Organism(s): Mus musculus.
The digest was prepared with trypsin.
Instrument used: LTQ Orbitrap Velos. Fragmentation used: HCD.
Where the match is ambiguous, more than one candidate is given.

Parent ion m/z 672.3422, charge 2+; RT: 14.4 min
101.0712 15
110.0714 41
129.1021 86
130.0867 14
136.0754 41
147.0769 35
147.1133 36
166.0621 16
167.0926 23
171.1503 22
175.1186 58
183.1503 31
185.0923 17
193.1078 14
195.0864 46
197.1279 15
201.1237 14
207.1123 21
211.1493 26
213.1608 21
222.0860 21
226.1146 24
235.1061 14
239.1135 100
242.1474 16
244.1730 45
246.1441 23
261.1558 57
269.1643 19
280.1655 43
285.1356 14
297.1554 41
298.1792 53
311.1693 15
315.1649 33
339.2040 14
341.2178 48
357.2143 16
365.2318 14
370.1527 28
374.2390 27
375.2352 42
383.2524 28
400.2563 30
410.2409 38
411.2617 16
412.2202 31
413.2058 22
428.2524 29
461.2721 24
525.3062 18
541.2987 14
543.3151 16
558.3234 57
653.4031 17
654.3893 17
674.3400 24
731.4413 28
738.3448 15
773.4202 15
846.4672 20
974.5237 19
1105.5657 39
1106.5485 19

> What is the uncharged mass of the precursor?
Neutral mass = 2 × (m/z − 1.00728) = 1342.670 Da.

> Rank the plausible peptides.
THMQDLKDVTR (confidence 99%)

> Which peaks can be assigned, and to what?
101.07	imm. Q
110.07	imm. H
175.12	y1
239.11	b2
357.21	y6-18^2
370.15	b3
375.24	y3
731.44	y6
846.47	y7
974.52	y8
1105.57	y9

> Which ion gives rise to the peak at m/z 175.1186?
What appears at m/z 175.1186 is y1, namely the last residue (R), charge 1+.

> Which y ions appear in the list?
y1, y3, y6, y7, y8 and y9.